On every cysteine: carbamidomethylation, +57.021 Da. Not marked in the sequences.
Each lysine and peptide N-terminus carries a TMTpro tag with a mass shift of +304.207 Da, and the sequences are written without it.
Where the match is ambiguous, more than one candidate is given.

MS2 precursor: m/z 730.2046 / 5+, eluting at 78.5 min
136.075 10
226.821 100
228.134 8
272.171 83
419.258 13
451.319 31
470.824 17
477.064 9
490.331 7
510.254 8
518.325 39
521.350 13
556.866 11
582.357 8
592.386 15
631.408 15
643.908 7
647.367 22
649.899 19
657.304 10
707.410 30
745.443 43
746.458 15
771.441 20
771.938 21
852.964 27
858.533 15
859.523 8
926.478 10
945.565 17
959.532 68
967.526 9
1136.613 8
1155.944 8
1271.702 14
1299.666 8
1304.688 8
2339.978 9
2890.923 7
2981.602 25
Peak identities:
* 136.075 = imm(Y)
* 419.258 = b1
* 451.319 = y1
* 470.824 = y3^2+
* 490.331 = a2
* 518.325 = b2
* 521.350 = y4^2+
* 556.866 = y5^2+
* 592.386 = y6^2+
* 631.408 = b3
* 649.899 = y7^2+
* 657.304 = int(PDTTIE)
* 858.533 = b5
* 945.565 = b6
Proposed sequence: NVLNLSPDTTIEITQYQNDAATGKK 99%
Mods: only the fixed ones
Elemental formula: C141[13C]21H267N35[15N]6O52
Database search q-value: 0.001
Protein: FecR protein domain-containing protein (Bd2642, Q6MJX4)
Residues: 72-96
Protein's organism: Bdellovibrio bacteriovorus
Residues whose order the peaks leave open: N4-L5, P7-N18, G23-K24

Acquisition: The analysed material came from Bdellovibrio bacteriovorus HD100. The sample: strain: HD100 and K-12 MG1655; material: cell pellet; genotype: wild type; medium: Ca/HEPES buffer. Proteolytic enzyme: trypsin. Instrument of acquisition: Orbitrap Fusion Lumos.